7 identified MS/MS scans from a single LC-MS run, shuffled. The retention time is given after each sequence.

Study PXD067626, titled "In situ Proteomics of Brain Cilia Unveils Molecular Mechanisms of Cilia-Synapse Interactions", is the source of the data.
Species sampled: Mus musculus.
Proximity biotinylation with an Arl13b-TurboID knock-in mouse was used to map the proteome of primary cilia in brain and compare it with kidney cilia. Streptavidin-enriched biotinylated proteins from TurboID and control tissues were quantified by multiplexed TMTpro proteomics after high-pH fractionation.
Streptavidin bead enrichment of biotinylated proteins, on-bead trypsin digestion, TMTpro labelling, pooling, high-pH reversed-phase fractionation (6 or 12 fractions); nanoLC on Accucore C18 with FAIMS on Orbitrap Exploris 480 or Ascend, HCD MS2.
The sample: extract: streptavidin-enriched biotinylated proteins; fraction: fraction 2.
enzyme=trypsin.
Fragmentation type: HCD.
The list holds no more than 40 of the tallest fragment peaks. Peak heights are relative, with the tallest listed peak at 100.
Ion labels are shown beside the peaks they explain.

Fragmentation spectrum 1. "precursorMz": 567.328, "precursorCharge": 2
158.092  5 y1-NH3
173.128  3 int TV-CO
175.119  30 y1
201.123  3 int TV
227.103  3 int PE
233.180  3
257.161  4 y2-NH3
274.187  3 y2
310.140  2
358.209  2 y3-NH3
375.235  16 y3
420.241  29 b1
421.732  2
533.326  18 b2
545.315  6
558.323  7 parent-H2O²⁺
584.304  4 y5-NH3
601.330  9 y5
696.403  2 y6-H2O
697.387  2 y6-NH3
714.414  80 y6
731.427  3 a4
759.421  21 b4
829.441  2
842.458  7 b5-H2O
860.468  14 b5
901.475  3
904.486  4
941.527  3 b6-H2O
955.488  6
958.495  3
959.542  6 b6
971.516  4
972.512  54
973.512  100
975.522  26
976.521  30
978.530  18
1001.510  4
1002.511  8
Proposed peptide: (tmtpro)-DLPETVR, probability 0.99
RT (min): 32.3

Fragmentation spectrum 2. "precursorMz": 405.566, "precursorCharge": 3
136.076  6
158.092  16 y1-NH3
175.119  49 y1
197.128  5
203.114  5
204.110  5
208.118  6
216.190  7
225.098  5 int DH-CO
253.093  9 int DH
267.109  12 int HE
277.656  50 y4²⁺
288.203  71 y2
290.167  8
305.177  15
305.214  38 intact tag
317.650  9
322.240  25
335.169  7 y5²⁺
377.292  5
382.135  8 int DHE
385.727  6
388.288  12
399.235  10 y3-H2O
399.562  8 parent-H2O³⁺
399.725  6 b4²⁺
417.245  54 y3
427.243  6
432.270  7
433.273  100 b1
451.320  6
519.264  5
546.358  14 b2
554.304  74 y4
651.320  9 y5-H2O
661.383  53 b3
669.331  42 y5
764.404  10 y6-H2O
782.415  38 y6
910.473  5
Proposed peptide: (tmtpro)-QLDHELR, probability 0.99
RT (min): 24.9

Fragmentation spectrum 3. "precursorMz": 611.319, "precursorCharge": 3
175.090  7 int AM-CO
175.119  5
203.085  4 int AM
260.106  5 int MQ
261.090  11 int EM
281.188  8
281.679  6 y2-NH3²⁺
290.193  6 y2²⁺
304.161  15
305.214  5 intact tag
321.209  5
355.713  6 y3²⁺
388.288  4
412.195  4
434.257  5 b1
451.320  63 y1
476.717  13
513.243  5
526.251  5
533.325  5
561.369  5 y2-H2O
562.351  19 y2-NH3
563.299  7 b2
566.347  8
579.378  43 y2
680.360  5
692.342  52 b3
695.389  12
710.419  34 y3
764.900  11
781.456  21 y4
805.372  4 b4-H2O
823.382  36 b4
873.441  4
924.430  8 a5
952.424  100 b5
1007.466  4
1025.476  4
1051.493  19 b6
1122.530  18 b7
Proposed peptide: (tmtpro)-EEEMEVAMQK(tmtpro), probability 0.99
RT (min): 55.4

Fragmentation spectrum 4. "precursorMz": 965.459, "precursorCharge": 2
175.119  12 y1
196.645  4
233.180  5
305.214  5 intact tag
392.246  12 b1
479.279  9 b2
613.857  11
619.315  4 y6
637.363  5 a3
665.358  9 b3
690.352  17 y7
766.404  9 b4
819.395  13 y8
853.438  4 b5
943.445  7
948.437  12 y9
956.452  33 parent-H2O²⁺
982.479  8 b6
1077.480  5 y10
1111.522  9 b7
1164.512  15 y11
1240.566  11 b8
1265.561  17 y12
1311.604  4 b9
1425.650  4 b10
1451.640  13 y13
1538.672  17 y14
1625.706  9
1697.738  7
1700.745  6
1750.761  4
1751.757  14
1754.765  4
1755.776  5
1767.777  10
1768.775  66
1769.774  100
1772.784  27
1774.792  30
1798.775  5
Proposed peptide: (tmtpro)-SSWTSEEEANSAATR, probability 0.99
RT (min): 29.2

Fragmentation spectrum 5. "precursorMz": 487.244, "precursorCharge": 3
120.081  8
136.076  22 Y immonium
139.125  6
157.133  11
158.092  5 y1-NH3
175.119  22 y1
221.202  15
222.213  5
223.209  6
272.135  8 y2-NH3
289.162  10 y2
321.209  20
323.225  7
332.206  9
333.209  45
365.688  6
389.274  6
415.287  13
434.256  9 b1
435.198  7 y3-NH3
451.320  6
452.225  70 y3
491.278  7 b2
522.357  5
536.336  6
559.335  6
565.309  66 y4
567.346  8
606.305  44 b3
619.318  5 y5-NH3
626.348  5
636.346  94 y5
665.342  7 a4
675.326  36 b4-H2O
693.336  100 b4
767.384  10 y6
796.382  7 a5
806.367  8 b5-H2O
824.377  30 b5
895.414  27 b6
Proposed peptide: (tmtpro)-EGDSMALYNR, probability 0.99
RT (min): 34.1

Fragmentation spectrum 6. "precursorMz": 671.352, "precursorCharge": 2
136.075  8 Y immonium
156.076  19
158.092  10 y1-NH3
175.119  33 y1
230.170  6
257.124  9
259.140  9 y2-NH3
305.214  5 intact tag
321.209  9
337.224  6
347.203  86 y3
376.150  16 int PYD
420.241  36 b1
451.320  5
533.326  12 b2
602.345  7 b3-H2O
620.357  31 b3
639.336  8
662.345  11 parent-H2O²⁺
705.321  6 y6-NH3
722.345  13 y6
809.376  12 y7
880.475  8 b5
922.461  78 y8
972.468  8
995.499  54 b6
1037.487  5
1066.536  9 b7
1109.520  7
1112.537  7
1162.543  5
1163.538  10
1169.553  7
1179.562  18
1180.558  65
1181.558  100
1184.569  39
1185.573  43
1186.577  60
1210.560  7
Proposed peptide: (tmtpro)-DISPYDATR, probability 0.99
RT (min): 33.3

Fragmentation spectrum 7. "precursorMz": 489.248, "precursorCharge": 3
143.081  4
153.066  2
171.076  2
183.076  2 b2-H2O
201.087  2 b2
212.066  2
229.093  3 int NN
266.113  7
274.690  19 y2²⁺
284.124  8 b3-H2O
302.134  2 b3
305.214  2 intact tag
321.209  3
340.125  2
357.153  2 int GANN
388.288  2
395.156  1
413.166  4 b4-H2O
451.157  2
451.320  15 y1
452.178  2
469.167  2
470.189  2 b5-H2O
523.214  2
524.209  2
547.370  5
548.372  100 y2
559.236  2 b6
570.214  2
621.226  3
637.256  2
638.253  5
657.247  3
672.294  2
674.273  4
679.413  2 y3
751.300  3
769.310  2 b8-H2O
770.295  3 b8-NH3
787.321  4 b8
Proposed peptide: (ac)-ASTEGANNMPK(tmtpro), probability 0.99
RT (min): 26.9